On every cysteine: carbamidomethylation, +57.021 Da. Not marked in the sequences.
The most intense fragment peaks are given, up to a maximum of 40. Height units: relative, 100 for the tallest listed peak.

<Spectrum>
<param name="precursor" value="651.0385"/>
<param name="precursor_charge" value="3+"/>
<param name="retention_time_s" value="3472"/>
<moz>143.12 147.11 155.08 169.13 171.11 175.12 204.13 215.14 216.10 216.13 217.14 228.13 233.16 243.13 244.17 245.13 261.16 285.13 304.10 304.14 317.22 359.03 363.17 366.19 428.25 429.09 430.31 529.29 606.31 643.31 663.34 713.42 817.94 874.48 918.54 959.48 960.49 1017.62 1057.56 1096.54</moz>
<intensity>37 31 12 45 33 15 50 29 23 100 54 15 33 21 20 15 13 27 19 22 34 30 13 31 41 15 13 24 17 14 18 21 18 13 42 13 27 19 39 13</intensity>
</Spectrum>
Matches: {"DRIEEIRLEGNPVILGK": "90%"}
Mods: none | Elemental formula: C85H147N25O27 | Precursor error: +2.0 ppm | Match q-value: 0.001 | Taxon: Bos taurus | Neutral mass: 1950.094 Da | Stretches of unproven order: R2-E5, I6-N11, P12-V13
Ion assignments:
204.13 → y2
918.54 → y16++
317.22 → y3
147.11 → y1
817.94 → b14++
663.34 → b11++
643.31 → b5
874.48 → b15++
430.31 → y4

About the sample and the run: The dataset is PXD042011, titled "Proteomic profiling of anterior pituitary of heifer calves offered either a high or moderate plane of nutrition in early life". Sample species: Bos taurus. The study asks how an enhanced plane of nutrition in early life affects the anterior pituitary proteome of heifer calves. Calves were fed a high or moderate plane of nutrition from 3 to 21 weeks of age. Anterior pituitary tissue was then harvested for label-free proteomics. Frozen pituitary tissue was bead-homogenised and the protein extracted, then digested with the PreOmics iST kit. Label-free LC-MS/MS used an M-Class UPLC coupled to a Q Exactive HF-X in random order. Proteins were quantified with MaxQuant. Recorded for this sample: material: anterior pituitary; treatment: high plane of nutrition; time: 21 weeks of age. Cleavage enzyme: trypsin. Fragmentation | HCD.